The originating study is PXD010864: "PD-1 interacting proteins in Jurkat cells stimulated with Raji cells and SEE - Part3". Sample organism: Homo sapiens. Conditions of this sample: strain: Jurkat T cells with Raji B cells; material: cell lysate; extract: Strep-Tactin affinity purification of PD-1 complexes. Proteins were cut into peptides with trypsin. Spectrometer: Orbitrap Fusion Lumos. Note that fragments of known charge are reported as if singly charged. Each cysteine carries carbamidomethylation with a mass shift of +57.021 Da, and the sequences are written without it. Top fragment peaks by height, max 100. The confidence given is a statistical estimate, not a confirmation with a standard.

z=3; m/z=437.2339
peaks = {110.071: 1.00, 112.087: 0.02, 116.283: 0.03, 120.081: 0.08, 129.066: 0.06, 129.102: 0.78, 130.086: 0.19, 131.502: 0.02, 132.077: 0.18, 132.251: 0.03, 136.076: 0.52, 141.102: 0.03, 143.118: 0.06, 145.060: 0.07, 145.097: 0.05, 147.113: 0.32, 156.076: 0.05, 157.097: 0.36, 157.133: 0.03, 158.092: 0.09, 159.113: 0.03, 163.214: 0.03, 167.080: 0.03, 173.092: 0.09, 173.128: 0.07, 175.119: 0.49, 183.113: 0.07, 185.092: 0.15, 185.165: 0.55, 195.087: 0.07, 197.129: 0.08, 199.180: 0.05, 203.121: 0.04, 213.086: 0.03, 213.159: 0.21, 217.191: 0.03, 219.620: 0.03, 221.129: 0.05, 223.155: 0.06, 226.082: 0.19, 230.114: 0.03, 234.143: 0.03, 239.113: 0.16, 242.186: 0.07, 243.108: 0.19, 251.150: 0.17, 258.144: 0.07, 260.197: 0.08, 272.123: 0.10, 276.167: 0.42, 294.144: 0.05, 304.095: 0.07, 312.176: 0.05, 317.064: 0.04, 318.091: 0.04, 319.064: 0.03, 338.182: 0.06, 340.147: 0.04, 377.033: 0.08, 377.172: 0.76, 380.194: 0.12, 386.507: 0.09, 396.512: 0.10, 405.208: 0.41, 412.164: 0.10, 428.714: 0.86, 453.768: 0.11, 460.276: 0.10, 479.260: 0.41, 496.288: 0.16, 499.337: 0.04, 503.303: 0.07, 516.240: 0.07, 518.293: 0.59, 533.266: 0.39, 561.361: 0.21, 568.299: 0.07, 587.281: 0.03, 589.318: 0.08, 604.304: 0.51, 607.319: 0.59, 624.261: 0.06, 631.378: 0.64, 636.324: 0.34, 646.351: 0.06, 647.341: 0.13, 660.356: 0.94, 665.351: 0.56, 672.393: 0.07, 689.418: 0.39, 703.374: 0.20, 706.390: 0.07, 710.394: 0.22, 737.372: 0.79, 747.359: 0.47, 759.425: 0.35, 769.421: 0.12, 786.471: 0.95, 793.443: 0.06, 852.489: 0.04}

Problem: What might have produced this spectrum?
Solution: HIEVQVAQETR (0.99)

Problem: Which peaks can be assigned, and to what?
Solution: 175.12 [y1], 276.17 [y2], 405.21 [y3], 533.27 [y4], 604.30 [y5], 703.37 [y6], 251.15 [b2], 380.19 [b3], 479.26 [b4], 607.32 [b5], 706.39 [b6], 158.09 [y1-17], 516.24 [y4-17], 587.28 [y5-17], 294.14 [y5-17^2+], 223.16 [a2], 110.07 [H immonium], 112.09 [R-17 immonium]

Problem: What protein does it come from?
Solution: C-Jun-amino-terminal kinase-interacting protein 4 (SPAG9, O60271), residues 316 to 326.

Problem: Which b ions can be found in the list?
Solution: b2, b3, b4, b5 and b6.

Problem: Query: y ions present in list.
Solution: y1, y2, y3, y4, y5 and y6.

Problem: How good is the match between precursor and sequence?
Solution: The calculated value is m/z 437.2335, and the resulting error is +1.0 ppm.